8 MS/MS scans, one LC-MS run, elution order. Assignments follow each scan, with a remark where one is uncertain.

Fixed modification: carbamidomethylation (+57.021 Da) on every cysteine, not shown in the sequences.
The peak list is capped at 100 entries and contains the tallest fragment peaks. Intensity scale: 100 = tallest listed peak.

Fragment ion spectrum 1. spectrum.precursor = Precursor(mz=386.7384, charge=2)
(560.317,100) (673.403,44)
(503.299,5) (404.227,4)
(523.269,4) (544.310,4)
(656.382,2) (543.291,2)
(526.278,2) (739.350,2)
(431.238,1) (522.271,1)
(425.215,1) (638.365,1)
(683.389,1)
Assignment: VLGVQTR, probability 0.90
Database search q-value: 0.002
Marked peaks:
404.227: y3+
503.299: y4+
543.291: y5-NH3+
560.317: y5+
656.382: y6-NH3+
673.403: y6+

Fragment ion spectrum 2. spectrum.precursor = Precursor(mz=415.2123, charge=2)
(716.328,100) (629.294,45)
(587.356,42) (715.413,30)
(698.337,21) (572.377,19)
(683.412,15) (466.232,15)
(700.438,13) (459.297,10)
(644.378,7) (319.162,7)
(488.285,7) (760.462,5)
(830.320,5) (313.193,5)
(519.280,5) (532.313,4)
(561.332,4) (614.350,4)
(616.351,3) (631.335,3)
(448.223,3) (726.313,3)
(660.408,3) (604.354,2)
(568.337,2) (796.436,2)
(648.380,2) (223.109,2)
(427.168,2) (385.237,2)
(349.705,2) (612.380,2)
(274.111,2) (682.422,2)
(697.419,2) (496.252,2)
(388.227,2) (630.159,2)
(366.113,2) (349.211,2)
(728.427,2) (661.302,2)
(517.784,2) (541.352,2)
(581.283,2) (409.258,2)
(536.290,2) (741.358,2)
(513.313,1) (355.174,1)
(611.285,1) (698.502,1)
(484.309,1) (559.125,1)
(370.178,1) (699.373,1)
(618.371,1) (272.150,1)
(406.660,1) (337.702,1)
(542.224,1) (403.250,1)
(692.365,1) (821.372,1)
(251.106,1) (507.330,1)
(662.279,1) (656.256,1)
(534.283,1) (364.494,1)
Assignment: LSYFDGK, probability 0.60
Marked peaks:
319.162: y3+
448.223: y4-H2O+
466.232: y4+
611.285: y5-H2O+
629.294: y5+
716.328: y6+

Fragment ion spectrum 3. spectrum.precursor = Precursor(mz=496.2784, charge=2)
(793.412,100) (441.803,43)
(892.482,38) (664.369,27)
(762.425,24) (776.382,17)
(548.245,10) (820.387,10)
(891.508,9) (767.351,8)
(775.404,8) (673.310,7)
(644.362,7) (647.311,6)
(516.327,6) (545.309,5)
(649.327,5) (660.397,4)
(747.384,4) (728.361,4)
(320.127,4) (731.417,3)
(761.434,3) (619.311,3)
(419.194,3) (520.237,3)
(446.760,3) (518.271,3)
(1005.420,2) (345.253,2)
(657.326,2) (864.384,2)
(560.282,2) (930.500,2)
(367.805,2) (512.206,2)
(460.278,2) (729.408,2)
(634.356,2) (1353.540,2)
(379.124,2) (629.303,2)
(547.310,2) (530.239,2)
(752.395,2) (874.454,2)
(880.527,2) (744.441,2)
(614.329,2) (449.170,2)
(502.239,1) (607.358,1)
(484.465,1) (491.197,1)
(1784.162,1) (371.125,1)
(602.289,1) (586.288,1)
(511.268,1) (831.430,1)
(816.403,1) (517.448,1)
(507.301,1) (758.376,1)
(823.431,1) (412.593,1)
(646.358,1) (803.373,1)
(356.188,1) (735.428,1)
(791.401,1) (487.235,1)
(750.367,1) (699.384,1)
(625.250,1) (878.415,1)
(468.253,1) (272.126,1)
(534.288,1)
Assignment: VVEGFDVVK, probability 0.95
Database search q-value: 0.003
Marked peaks:
320.127: internal-GFD
345.253: y3+
419.194: internal-GFDV
449.170: internal-EGFD
460.278: y4+
619.311: a6+
646.358: y6-H2O+
647.311: b6+
664.369: y6+
728.361: b7-H2O+
775.404: y7-H2O+
776.382: y7-NH3+
793.412: y7+
892.482: y8+

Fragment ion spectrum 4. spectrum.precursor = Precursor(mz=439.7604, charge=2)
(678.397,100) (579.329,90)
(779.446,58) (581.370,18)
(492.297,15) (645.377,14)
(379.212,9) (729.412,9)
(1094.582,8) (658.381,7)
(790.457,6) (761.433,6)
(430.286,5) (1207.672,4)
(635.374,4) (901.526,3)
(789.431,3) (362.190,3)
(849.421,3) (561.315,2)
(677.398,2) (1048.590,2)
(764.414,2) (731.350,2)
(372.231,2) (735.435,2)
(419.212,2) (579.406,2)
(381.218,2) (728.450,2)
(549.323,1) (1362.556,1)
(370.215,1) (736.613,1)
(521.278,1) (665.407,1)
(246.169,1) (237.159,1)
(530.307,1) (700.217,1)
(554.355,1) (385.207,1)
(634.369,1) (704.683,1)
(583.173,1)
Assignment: SLVLSFGR, probability 0.25
Marked peaks:
379.212: y3+
561.315: y5-H2O+
579.329: y5+
678.397: y6+

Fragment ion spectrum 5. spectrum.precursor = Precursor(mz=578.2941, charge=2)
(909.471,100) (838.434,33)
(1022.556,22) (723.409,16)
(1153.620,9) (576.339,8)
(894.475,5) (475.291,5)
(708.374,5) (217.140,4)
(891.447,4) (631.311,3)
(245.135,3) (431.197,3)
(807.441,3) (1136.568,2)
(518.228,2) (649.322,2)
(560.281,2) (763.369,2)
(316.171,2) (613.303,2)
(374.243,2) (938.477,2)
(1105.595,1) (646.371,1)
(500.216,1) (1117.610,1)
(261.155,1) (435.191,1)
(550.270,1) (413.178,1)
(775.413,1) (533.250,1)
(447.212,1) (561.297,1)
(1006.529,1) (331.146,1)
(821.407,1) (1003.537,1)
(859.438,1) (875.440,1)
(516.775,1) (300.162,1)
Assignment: NFSVFVTEGR, probability 0.85
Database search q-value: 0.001
Marked peaks:
331.146: b3-H2O+
431.197: b4-NH3+
561.297: y5+
708.374: y6+
807.441: y7+
894.475: y8+
Likely co-fragmented peptide: MLADFTTLNK (2+), giving y2+ 261.155, b3+ 316.171, y3+ 374.243, y4+ 475.291, y5+ 576.339, y7+ 838.434, y8+ 909.471, y9+ 1022.556

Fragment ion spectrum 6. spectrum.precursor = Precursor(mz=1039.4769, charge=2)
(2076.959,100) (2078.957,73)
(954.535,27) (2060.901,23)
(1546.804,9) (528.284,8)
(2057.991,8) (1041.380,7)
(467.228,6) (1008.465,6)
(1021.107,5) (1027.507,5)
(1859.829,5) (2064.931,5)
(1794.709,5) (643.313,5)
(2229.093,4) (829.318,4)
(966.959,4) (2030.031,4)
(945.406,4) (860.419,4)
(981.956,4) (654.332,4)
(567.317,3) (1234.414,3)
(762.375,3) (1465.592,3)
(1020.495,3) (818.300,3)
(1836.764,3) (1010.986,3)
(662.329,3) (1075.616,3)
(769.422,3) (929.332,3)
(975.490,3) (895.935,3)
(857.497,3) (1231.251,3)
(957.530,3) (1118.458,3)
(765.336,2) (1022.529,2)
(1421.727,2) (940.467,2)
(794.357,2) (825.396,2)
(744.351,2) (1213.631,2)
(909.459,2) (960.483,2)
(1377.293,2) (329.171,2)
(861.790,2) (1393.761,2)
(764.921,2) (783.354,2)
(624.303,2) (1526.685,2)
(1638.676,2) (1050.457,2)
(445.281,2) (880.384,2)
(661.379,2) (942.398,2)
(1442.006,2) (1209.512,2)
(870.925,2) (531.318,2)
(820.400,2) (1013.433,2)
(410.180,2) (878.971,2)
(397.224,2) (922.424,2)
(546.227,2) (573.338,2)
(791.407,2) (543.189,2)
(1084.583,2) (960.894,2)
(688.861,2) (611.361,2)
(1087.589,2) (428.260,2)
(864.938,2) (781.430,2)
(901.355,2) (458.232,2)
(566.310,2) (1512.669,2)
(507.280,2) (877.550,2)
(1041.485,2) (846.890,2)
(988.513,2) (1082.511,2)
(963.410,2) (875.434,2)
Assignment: AFTFVNQNDDGQSACYLK, probability 0.55
Marked peaks:
467.228: b4+
654.332: y5+
662.329: b6-H2O+
922.424: b8+
1041.485: y9+
1209.512: b11+
1638.676: b15-NH3+
1859.829: y16+

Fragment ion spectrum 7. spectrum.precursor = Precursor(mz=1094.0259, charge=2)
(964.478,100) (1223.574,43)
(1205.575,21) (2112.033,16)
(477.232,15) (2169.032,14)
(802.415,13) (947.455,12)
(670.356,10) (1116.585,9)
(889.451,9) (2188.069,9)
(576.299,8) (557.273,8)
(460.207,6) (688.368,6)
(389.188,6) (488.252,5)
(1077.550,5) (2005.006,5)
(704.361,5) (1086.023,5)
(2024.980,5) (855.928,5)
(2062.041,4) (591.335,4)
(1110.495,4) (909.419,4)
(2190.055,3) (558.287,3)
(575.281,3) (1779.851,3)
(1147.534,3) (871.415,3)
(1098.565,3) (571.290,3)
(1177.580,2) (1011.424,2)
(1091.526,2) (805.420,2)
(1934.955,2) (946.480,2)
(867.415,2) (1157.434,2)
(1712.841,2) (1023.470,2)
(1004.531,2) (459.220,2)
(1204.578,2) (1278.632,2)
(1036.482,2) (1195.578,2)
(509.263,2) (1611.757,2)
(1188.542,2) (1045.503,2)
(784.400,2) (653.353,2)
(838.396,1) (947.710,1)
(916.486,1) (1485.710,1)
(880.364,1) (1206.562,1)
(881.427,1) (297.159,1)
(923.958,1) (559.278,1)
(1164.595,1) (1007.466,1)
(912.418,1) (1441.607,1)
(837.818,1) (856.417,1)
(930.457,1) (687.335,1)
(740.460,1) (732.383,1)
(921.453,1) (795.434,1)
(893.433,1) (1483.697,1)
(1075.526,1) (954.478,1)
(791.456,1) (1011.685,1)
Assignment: no peptide assigned

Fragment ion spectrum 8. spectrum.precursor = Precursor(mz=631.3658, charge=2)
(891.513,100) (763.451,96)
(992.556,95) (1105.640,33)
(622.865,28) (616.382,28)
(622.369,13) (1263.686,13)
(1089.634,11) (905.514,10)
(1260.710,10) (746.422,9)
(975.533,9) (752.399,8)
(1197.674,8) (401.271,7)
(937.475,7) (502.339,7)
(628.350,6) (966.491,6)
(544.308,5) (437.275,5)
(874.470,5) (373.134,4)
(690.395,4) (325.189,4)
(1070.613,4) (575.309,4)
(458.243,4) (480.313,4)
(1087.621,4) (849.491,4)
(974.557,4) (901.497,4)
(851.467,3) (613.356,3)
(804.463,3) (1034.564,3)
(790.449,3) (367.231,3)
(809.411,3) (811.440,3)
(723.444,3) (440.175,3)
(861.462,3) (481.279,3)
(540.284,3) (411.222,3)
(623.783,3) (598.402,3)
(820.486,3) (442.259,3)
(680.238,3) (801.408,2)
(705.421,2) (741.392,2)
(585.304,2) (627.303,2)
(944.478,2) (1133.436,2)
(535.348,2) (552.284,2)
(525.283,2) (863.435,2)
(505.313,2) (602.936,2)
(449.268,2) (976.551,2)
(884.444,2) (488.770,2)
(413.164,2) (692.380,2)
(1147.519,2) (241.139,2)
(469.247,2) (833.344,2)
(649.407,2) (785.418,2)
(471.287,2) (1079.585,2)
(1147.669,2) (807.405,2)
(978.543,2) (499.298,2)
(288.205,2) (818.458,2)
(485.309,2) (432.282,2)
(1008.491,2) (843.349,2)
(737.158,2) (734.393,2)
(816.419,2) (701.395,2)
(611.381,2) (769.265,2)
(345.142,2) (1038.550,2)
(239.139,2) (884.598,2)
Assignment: GVLTQFNTLLR, probability 0.99
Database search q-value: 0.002
Marked peaks:
288.205: y2+
481.279: b5-H2O+
485.309: y4-NH3+
502.339: y4+
616.382: y5+
622.369: precursor-H2O++
622.865: precursor-NH3++
628.350: b6-H2O+
746.422: y6-NH3+
763.451: y6+
861.462: b8+
891.513: y7+
974.557: y8-H2O+
975.533: y8-NH3+
992.556: y8+
1087.621: b10+
1105.640: y9+

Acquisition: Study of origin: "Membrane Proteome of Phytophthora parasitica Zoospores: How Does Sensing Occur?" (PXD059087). The sample derives from Phytophthora nicotianae. Sample details: material: zoospore flagella membrane fraction; time: zoospore stage; medium: V8 liquid medium, then 2% water agar for 7 days, zoospores released in water; extract: membrane-enriched (Mem-PER), SDS-PAGE gel band in-gel tryptic digest. Proteins were digested with trypsin. The experiment used timsTOF Pro as its mass spectrometer.